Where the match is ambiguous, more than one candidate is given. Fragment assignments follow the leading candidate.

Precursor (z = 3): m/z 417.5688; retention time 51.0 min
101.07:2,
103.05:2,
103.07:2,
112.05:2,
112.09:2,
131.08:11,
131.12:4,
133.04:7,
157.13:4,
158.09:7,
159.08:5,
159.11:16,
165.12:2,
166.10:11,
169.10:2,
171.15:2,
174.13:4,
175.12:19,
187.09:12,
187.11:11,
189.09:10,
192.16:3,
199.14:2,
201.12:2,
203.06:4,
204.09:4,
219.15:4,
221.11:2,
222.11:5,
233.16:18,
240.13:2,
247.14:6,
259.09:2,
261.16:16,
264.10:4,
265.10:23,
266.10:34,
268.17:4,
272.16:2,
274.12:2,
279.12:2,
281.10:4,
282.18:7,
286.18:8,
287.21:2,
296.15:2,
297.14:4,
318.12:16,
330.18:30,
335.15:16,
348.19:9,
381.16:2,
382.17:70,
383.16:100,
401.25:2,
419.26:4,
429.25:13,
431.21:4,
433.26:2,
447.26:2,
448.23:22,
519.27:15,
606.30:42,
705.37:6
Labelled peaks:
  112.09 imm. R-17
  133.04 imm. C(cam)
  158.09 y1-17
  175.12 y1
  233.16 a2
  261.16 b2
  268.17 int. SVV-18
  272.16 int. SAL
  286.18 int. SVV
  318.12 y2-17
  330.18 b3-18
  335.15 y2
  348.19 b3
  419.26 a4
  429.25 b4-18
  431.21 y3-17
  447.26 b4
  448.23 y3
  519.27 y4
  606.30 y5
  705.37 y6
Peptide call: FLSVVVSALC[+57.0215]R
Confidence in the match: secure, 99%
Calculated monoisotopic mass: 1249.6853 Da | Explained intensity: 40% | Protein: Beta globin (Q8JH87)

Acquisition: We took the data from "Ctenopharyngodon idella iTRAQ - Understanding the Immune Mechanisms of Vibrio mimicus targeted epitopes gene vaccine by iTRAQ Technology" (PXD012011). Sample organism: Ctenopharyngodon idella. Protein extraction, trypsin digestion, iTRAQ 8-plex labelling (119, 121), strong cation exchange fractionation into 12 fractions, C18 desalting, nano-LC-MS/MS. The digesting enzyme was trypsin. Tandem mass spectra were obtained on Q Exactive.